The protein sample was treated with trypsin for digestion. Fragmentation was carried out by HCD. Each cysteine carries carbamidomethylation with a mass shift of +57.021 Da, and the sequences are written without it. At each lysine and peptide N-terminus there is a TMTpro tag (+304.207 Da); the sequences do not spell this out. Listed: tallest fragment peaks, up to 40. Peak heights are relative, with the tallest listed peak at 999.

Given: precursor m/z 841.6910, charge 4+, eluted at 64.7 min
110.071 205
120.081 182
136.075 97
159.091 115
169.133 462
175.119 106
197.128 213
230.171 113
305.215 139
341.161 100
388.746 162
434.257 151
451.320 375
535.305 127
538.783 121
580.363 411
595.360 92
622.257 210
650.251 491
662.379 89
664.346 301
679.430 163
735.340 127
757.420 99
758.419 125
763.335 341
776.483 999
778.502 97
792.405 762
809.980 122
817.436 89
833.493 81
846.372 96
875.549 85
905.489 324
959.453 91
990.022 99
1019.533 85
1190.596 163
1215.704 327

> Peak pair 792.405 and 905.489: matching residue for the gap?
Gap: 113.084 | Match: leucine or isoleucine (L/I) | Residue mass: 113.084

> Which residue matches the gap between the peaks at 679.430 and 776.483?
Gap 97.053: proline (P), residue mass 97.053.

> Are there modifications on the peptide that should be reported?
No.

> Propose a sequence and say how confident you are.
ETEQINGNPVPDENGHIPGWVPVEK
ID confidence: 0.99

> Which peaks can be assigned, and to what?
| m/z | ion |
|---|---|
| 110.071 | immonium H |
| 159.091 | immonium W |
| 169.133 | int(PV-CO) |
| 197.128 | int(PV) |
| 305.215 | tag ion |
| 341.161 | int(PGW) |
| 388.746 | y4²⁺ |
| 434.257 | b1 |
| 451.320 | y1 |
| 535.305 | b2 |
| 580.363 | y2 |
| 650.251 | int(PDENGH) |
| 664.346 | b3 |
| 679.430 | y3 |
| 776.483 | y4 |
| 792.405 | b4 |
| 875.549 | y5 |
| 905.489 | b5 |
| 1019.533 | b6 |
| 1190.596 | b8 |
| 1215.704 | y8 |

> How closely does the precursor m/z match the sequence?
With a calculated m/z of 841.6921, the error comes to -1.3 ppm.

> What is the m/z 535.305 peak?
m/z 535.305 is b2: the first 2 residues (ET), charge 1+.

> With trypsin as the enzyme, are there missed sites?
None.